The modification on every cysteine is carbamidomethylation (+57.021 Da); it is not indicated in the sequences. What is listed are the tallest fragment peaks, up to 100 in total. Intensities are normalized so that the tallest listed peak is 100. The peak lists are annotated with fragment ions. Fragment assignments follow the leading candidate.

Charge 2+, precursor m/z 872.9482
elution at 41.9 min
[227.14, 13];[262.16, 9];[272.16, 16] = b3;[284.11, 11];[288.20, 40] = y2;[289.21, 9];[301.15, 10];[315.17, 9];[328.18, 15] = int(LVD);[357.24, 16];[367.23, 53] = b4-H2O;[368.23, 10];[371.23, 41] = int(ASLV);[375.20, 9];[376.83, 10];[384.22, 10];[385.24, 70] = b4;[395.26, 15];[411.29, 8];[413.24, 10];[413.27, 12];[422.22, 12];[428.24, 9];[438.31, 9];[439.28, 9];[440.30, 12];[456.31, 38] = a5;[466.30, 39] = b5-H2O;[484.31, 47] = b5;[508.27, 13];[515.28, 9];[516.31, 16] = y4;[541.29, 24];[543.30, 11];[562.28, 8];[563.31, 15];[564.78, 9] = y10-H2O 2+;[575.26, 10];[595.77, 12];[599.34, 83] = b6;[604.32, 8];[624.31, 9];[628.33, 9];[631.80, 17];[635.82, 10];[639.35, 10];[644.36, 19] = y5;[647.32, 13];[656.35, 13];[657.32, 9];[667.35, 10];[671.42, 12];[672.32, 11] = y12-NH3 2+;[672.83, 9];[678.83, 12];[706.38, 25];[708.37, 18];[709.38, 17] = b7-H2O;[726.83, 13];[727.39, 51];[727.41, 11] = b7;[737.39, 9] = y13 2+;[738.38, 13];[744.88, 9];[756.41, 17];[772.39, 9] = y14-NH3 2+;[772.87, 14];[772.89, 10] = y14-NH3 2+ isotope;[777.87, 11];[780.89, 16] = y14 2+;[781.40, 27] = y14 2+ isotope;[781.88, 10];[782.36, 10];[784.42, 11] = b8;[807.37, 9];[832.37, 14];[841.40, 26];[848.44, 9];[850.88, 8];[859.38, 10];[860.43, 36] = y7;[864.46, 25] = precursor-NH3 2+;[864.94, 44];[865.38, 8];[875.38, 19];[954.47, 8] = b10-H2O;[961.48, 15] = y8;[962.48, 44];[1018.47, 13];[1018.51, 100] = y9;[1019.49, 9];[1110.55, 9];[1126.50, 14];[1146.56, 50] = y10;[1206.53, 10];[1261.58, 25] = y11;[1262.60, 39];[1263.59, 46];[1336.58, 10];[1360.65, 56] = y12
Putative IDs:
- LASLVDQGTSEQIDLR, 99%
Calculated monoisotopic mass: 1743.9003 Da
Precursor error: -10.6 ppm
Intensity explained: 48%
Backbone bonds with an ion: 11 of 15
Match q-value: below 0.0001
Observed mass: 1743.882 Da
Order not fixed by the main ion series: L1-A2, S10-E11, I13-D14, L15-R16

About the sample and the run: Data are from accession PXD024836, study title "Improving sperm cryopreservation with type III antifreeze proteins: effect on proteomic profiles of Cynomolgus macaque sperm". Digestion: trypsin. The mass spectrometer used for acquisition was timsTOF Pro.